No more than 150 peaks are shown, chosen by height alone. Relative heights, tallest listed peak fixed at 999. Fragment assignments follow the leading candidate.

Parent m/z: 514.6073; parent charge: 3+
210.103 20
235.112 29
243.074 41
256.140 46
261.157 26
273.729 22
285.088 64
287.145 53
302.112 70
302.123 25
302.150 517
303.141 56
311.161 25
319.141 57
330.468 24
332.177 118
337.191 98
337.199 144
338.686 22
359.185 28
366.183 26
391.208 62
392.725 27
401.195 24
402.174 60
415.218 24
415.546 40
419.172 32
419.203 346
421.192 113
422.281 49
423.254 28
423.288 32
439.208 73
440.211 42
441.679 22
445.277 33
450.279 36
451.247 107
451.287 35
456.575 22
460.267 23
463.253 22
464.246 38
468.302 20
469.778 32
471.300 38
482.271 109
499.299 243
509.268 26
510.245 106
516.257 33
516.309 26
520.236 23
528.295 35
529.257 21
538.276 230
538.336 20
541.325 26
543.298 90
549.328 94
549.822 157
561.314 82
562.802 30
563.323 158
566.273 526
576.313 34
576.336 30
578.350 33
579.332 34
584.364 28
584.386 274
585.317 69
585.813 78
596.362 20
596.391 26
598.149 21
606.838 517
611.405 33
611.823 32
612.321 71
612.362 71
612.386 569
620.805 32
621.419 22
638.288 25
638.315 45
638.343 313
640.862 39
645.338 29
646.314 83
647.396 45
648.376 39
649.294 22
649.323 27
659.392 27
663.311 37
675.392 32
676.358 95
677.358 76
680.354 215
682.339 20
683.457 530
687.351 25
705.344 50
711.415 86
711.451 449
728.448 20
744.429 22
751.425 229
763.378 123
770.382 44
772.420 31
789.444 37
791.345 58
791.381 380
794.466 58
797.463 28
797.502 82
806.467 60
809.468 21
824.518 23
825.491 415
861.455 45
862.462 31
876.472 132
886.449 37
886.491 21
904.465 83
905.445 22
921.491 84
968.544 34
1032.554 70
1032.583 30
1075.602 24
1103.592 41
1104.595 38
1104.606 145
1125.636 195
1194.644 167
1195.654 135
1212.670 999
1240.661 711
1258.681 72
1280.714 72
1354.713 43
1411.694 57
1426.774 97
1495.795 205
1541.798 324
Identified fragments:
302.150	y2
439.208	y3
510.245	y4
638.343	y5
751.425	y6
1426.774	y11
419.203	b3
210.103	b3(2+)
566.273	b4
791.381	b6
904.465	b7
1032.554	b8
1103.592	b9
1240.661	b10
311.161	y5-17(2+)
401.195	b3-18
402.174	b3-17
886.449	b7-18
543.298	b9-18(2+)
611.823	b10-18(2+)
612.321	b10-17(2+)
391.208	a3
538.276	a4
876.472	a7
1075.602	a9
1212.670	a10
1541.798	precursor
337.199	internal KAH
450.279	internal IKAH
451.247	internal FRF
538.336	internal PQIKA
675.392	internal PQIKAH
440.211	y3 M+1
1104.595	b9 M+1
Interpretation: DFRFPQIKAHPW (secure, 99%)
Modifications: none
Chemical formula: C75H104N20O16
Calculated monoisotopic mass: 1540.7939 Da
Intensity explained: 41%
Bond coverage: 8 of 11
Order not shown by the fragments: F2-R3, P5-Q6, P11-W12

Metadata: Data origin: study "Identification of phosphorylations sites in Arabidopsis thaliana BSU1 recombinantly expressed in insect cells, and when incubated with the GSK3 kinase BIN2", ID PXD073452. Organism of origin: Arabidopsis thaliana. Peptides were produced with chymotrypsin as the protease.